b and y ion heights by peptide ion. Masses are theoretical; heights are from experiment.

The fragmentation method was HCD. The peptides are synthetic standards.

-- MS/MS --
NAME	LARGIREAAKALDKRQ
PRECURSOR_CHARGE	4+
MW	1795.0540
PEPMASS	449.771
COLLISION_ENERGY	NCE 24
#M/Z | Relative [%] | Annotation
147.076 | 38 | y1
185.128 | 7 | b2
216.140 | 41 | y3++
273.653 | 11 | y4++
303.178 | 16 | y2
330.195 | 27 | y5++
334.222 | 9 | b6++
356.221 | 5 | b10+++
365.714 | 54 | y6++
379.900 | 34 | b11+++
417.595 | 46 | b12+++
431.272 | 68 | y3
434.262 | 9 | b8++
455.937 | 100 | b13+++
469.780 | 23 | b9++
485.951 | 7 | y13+++
498.635 | 12 | b14+++
500.799 | 5 | y9++
533.828 | 94 | b10++
546.299 | 68 | y4
550.669 | 21 | b15+++
569.346 | 40 | b11++
625.888 | 10 | b12++
659.383 | 17 | y5
683.402 | 36 | b13++
730.421 | 8 | y6

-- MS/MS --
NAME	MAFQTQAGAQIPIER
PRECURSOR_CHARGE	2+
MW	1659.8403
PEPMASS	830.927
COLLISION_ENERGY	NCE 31
#M/Z | Relative [%] | Annotation
175.119 | 20 | y1
203.085 | 20 | b2
304.162 | 3 | y2
350.153 | 14 | b3
417.246 | 4 | y3
478.212 | 7 | b4
514.298 | 100 | y4
579.260 | 5 | b5
627.382 | 17 | y5
707.318 | 4 | b6
755.441 | 15 | y6
778.355 | 3 | b7
826.478 | 14 | y7
883.500 | 73 | y8
906.414 | 2 | b9
954.537 | 63 | y9
1082.595 | 41 | y10
1147.556 | 2 | b11
1183.643 | 62 | y11
1311.702 | 10 | y12
1458.770 | 4 | y13

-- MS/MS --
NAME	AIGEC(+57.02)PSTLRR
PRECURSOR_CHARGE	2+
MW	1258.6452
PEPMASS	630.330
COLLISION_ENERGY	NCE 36
#M/Z | Relative [%] | Annotation
175.119 | 100 | y1
185.128 | 39 | b2
242.150 | 42 | b3
365.222 | 35 | y6++
371.193 | 11 | b4
445.237 | 96 | y7++
538.269 | 76 | y9++
594.811 | 33 | y10++
729.437 | 38 | y6
889.467 | 10 | y7
1075.531 | 24 | y9
1085.541 | 28 | b10

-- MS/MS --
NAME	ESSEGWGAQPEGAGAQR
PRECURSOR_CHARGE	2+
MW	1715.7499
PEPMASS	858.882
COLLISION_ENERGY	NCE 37
#M/Z | Relative [%] | Annotation
175.119 | 38 | y1
217.082 | 12 | b2
431.236 | 10 | y4
559.295 | 38 | y6
785.390 | 100 | y8
913.449 | 21 | y9
984.486 | 11 | y10
1041.507 | 58 | y11
1227.587 | 11 | y12
1284.608 | 14 | y13

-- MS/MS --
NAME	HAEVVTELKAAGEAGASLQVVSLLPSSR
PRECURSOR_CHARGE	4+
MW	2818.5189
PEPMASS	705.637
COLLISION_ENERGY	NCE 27
#M/Z | Relative [%] | Annotation
175.119 | 13 | y1
219.111 | 5 | b4++
223.622 | 3 | y4++
280.164 | 4 | y5++
349.183 | 5 | y3
437.214 | 4 | b4
446.236 | 100 | y4
536.283 | 13 | b5
541.278 | 6 | b17+++
543.319 | 5 | y10++
559.320 | 51 | y5
575.317 | 14 | b11++
578.972 | 13 | b18+++
621.658 | 12 | b19+++
637.330 | 4 | b6
654.681 | 50 | b20+++
668.349 | 20 | b13++
672.404 | 24 | y6
687.704 | 14 | b21+++
703.867 | 8 | b14++
716.715 | 9 | b22+++
732.378 | 16 | b15++
754.409 | 6 | b23+++
759.436 | 61 | y7
766.373 | 12 | b7
767.897 | 21 | b16++
811.413 | 51 | b17++
858.504 | 52 | y8
867.955 | 13 | b18++
879.457 | 16 | b8
931.984 | 39 | b19++
957.573 | 17 | y9
981.518 | 13 | b20++

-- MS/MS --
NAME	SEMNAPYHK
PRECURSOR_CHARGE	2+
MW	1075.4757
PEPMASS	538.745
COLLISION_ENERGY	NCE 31
#M/Z | Relative [%] | Annotation
147.113 | 66 | y1
217.082 | 100 | b2
284.172 | 31 | y2
430.708 | 24 | y7++
533.202 | 8 | b5
544.288 | 73 | y4
615.325 | 33 | y5
729.368 | 54 | y6
860.408 | 79 | y7

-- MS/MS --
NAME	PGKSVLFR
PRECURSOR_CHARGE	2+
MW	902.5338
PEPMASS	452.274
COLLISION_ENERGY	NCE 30
#M/Z | Relative [%] | Annotation
155.081 | 16 | b2
175.119 | 10 | y1
283.176 | 16 | b3
322.187 | 4 | y2
370.208 | 7 | b4
375.237 | 19 | y6++
403.748 | 16 | y7++
435.271 | 17 | y3
469.277 | 3 | b5
534.340 | 21 | y4
621.372 | 100 | y5
749.467 | 29 | y6
806.488 | 84 | y7

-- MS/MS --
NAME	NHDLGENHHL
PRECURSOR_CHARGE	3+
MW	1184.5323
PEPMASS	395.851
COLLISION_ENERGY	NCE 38
#M/Z | Relative [%] | Annotation
132.102 | 21 | y1
203.614 | 3 | y3++
252.109 | 100 | b2
260.635 | 2 | y4++
269.161 | 80 | y2
353.667 | 2 | y6++
367.136 | 70 | b3
406.220 | 15 | y3
480.220 | 10 | b4
537.242 | 9 | b5
666.284 | 7 | b6
706.327 | 10 | y6
780.327 | 3 | b7

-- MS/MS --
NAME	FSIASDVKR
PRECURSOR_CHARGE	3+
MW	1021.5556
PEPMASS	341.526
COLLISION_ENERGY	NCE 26
#M/Z | Relative [%] | Annotation
175.119 | 10 | y1
201.645 | 18 | y3++
235.108 | 9 | b2
259.158 | 3 | y4++
302.674 | 15 | y5++
303.214 | 11 | y2
338.193 | 42 | y6++
348.192 | 1 | b3
394.735 | 19 | y7++
402.282 | 12 | y3
438.251 | 27 | y8++
517.309 | 13 | y4
604.341 | 49 | y5
675.378 | 100 | y6

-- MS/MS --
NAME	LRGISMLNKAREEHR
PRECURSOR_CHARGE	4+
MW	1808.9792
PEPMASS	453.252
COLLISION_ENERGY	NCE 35
#M/Z | Relative [%] | Annotation
175.119 | 100 | y1
264.169 | 4 | b5++
270.192 | 2 | b2
312.178 | 22 | y2
327.214 | 6 | b3
399.204 | 17 | y6++
440.298 | 11 | b4
457.263 | 5 | b12+++
463.252 | 20 | y7++
520.273 | 73 | y8++
527.330 | 39 | b5
566.306 | 3 | y14+++
576.815 | 47 | y9++
642.336 | 9 | y10++
658.370 | 29 | b6
685.852 | 6 | y11++
771.455 | 3 | b7

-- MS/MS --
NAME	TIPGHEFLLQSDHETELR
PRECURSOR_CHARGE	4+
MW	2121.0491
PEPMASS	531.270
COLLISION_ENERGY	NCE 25
#M/Z | Relative [%] | Annotation
175.119 | 1 | y1
215.139 | 8 | b2
288.203 | 2 | y2
392.701 | 1 | y6++
518.293 | 1 | y4
557.760 | 1 | y9++
585.288 | 10 | y14+++
604.295 | 3 | y15+++
614.302 | 2 | y10++
636.646 | 100 | y16+++
647.336 | 1 | y5
670.844 | 2 | y11++
744.378 | 5 | y12++
784.395 | 1 | y6
808.899 | 4 | y13++
877.429 | 1 | y14++
905.940 | 1 | y15++
986.454 | 1 | y8

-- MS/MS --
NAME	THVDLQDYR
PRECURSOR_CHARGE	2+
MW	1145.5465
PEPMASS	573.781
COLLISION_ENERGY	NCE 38
#M/Z | Relative [%] | Annotation
175.119 | 14 | y1
239.114 | 72 | b2
338.182 | 100 | y2
453.209 | 6 | y3
523.257 | 3 | y8++
566.293 | 1 | b5
581.268 | 3 | y4
694.352 | 17 | y5
809.379 | 17 | y6
908.447 | 20 | y7
1045.506 | 1 | y8

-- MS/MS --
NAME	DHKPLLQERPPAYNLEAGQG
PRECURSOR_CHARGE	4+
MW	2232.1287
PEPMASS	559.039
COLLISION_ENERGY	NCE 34
#M/Z | Relative [%] | Annotation
127.050 | 1 | b2++
204.098 | 11 | y2
253.093 | 66 | b2
261.119 | 6 | y3
296.166 | 1 | b5++
332.156 | 2 | y4
352.708 | 3 | b6++
381.188 | 40 | b3
405.560 | 3 | b10+++
416.737 | 2 | b7++
461.589 | 8 | b12+++
478.241 | 2 | b4
515.944 | 13 | b13+++
553.958 | 89 | b14+++
591.325 | 4 | b5
591.653 | 7 | b15+++
634.667 | 3 | b16+++
656.362 | 2 | b11++
658.346 | 6 | b17+++
691.881 | 24 | b12++
701.341 | 2 | y13++
704.409 | 12 | b6
773.412 | 49 | b13++
830.434 | 100 | b14++
878.455 | 4 | y16++
886.976 | 19 | b15++
951.497 | 7 | b16++